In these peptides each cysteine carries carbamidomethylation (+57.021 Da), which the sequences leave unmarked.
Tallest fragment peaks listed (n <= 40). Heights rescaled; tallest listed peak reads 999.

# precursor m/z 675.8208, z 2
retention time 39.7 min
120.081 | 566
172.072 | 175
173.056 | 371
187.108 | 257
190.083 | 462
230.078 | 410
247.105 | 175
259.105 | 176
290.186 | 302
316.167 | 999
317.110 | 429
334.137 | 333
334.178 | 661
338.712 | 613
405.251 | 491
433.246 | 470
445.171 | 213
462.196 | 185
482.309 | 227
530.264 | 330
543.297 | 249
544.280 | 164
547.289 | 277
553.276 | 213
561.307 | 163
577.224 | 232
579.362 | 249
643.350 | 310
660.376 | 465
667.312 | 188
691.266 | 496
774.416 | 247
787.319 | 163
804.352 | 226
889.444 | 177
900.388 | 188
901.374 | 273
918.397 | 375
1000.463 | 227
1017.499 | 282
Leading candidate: VSFVNLNDQSGNG
Match confidence: 99%
Monoisotopic mass: 1349.6212 Da | Backbone bonds with an ion: 10 of 12 | Protein match: WD repeat-containing protein 20 (WDR20, Q8TBZ3) | Protein positions: 50-62 | Measured neutral mass: 1349.627 Da | Order taken from the database: V1-S2, N12-G13
Fragment ions: 316.17: b3-H2O; 334.18: b3; 120.08: F immonium; 691.27: y7; 405.25: a4; 433.25: b4; 660.38: b6; 190.08: y2; 317.11: y4-NH3; 230.08: y3-NH3; 918.40: y9; 173.06: y2-NH3; 334.14: y4; 530.26: b5-NH3; 643.35: b6-NH3; 1017.50: b9; 547.29: b5; 901.37: y9-NH3; 187.11: b2; 774.42: b7; 577.22: y6; 804.35: y8; 445.17: y5-NH3; 900.39: y9-H2O; 667.31: prec-NH3 2+; 462.20: y5; 889.44: b8; 259.11: internal-SGN; 172.07: y2-H2O; 247.11: y3; 787.32: y8-NH3

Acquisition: Species sampled: Homo sapiens. The data were collected using HCD fragmentation.